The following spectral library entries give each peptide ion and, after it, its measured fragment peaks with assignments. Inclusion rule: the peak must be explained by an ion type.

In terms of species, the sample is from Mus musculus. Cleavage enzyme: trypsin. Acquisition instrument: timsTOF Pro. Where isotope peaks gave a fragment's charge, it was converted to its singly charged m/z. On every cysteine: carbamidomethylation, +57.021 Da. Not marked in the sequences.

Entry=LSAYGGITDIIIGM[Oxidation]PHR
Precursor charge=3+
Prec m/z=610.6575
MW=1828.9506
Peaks
1. 254.150 150 (b3-H2O)
2. 278.111 137 (int YGG)
3. 409.229 139 (y3)
4. 549.288 248 (y5-CH4SO)
5. 556.265 203 (y4)
6. 613.287 999 (y5)
7. 662.370 279 (y6-CH4SO)
8. 726.368 950 (y6)
9. 839.454 318 (y7)
10. 878.426 249 (b9)
11. 888.538 197 (y8-CH4SO)
12. 952.541 135 (y8)
13. 973.494 80 (b10-H2O)
14. 1067.561 70 (y9)
15. 1338.731 132 (y12)
16. 1395.743 319 (y13)
17. 1558.797 228 (y14)
18. 1612.821 400 (y15-NH3)
19. 1629.834 223 (y15)
20. 1699.854 120 (y16-NH3)
21. 1716.864 227 (y16)
Confidence: almost certain, 99%

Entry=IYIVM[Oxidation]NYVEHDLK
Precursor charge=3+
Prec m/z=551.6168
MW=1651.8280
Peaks
1. 249.160 297 (a2)
2. 260.194 108 (y2)
3. 277.153 478 (b2)
4. 372.225 47 (b3-H2O)
5. 382.132 116 (int EHD)
6. 390.238 70 (b3)
7. 452.226 80 (y7(2+))
8. 481.202 182 (int VEHD)
9. 512.283 130 (y4)
10. 574.264 205 (y9-NH3(2+))
11. 623.316 118 (y5-H2O)
12. 641.323 629 (y5)
13. 740.390 654 (y6)
14. 761.873 87 (y12-NH3(2+))
15. 896.419 85 (b7-NH3)
16. 903.450 170 (y7)
17. 913.444 129 (b7)
18. 999.479 56 (y8-H2O)
19. 1017.500 313 (y8)
20. 1077.556 96 (b9-CH4SO)
21. 1164.532 605 (y9)
22. 1199.602 127 (y10-CH4SO)
23. 1263.603 939 (y10)
24. 1312.681 481 (y11-CH4SO)
25. 1376.686 999 (y11)
26. 1539.745 731 (y12)
Confidence: almost certain, 99%

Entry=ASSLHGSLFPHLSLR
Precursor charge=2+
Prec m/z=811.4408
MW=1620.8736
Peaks
1. 375.236 12 (y3)
2. 553.274 20 (b6)
3. 640.302 13 (b7)
4. 722.428 102 (y6)
5. 753.386 28 (b8)
6. 869.498 64 (y7)
7. 900.456 16 (b9)
8. 1069.613 17 (y9)
9. 1126.633 77 (y10)
10. 1263.694 138 (y11)
11. 1463.805 29 (y13)
12. 1550.833 15 (y14)
13. 1621.877 999 (parent)
Confidence: almost certain, 99%

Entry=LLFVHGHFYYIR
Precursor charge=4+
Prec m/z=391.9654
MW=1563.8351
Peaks
1. 271.173 332 (y2-NH3)
2. 288.201 130 (y2)
3. 451.267 227 (y3)
4. 478.241 175 (y7(2+))
5. 505.218 155 (int GHFY)
6. 596.309 120 (y9(2+))
7. 614.324 859 (y4)
8. 761.394 807 (y5)
9. 898.456 274 (y6)
10. 955.478 999 (y7)
11. 1092.538 553 (y8)
12. 1338.679 105 (y10)
Confidence: almost certain, 99%

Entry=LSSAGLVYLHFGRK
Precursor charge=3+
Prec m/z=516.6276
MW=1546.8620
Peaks
1. 216.096 27 (int SAG)
2. 270.178 50 (int GLV)
3. 322.682 55 (y5(2+))
4. 360.234 61 (y3)
5. 388.219 95 (a5)
6. 398.202 87 (b5-H2O)
7. 398.217 44 (int LHF)
8. 416.215 67 (b5)
9. 490.276 59 (y4-NH3)
10. 507.302 376 (y4)
11. 627.333 81 (y5-NH3)
12. 644.361 861 (y5)
13. 757.444 456 (y6)
14. 791.432 30 (b8)
15. 903.491 22 (y7-NH3)
16. 920.508 999 (y7)
17. 1019.577 623 (y8)
18. 1132.657 389 (y9)
19. 1189.682 609 (y10)
20. 1260.716 420 (y11)
21. 1347.754 679 (y12)
22. 1434.774 583 (y13)
Confidence: almost certain, 99%